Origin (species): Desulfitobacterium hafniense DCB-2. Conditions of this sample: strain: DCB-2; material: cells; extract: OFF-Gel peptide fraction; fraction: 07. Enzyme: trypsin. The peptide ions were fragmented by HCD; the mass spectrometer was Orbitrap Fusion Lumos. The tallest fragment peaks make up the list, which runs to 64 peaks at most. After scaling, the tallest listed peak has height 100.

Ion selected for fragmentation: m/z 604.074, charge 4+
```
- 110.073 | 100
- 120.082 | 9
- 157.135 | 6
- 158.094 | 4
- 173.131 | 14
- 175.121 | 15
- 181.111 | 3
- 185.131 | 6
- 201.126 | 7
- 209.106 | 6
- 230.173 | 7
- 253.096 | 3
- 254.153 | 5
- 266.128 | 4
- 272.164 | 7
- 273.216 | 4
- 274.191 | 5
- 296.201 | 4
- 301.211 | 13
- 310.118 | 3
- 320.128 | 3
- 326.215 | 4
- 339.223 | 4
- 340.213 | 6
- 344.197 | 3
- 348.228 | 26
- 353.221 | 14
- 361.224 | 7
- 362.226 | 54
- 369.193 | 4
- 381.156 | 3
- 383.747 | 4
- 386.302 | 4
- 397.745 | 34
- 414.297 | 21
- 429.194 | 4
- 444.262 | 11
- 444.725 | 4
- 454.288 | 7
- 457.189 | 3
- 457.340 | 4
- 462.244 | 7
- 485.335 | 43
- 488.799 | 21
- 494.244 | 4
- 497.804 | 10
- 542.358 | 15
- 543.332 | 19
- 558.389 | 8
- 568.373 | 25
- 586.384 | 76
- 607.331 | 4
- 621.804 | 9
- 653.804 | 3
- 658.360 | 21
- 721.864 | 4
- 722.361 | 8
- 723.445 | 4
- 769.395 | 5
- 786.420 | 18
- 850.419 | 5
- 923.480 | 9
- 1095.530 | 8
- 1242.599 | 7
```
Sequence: (+229.16)-ALATHALSIFGDHQDVM(+15.99)SVR
Certainty: secure, 99%
Modified residues: a TMT 6/10/11-plex tag on the N-terminus and oxidation on M17; Monoisotopic mass: 2412.2423 Da; Backbone bonds with an ion: 16 of 19; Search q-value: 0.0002; Source protein: Pyruvate:ferredoxin oxidoreductase (Dhaf_0054, B8FY18); Protein positions: 114-133; Neutral mass: 2412.267 Da
Assignments: 175.121 (y1); 274.191 (y2); 361.224 (y3); 607.331 (y5); 722.361 (y6); 850.419 (y7); 494.244 (y8^2+); 653.804 (y11^2+); 301.211 (b1); 414.297 (b2); 485.335 (b3); 586.384 (b4); 723.445 (b5); 362.226 (b5^2+); 397.745 (b6^2+); 454.288 (b7^2+); 497.804 (b8^2+); 158.094 (y1-NH3); 344.197 (y3-NH3); 444.262 (y4-CH4SO); 543.332 (y5-CH4SO); 658.360 (y6-CH4SO); 786.420 (y7-CH4SO); 923.480 (y8-CH4SO); 462.244 (y8-CH4SO^2+); 1095.530 (y10-CH4SO); 1242.599 (y11-CH4SO); 621.804 (y11-CH4SO^2+); 568.373 (b4-H2O); 353.221 (b5-H2O^2+); 488.799 (b8-H2O^2+); 273.216 (a1); 386.302 (a2); 457.340 (a3); 558.389 (a4); 157.135 (int LA-CO); 173.131 (int LS-CO); 181.111 (int HA-CO); 185.131 (int LA); 201.126 (int LS); 209.106 (int HA); 253.096 (int DH); 254.153 (int ALS-H2O); 266.128 (int HQ); 272.164 (int ALS); 310.118 (int GDH); 320.128 (int FGD); 381.156 (int DHQ); 457.189 (int FGDH); 110.073 (imm H); 120.082 (imm F); 230.173 (cleaved tag)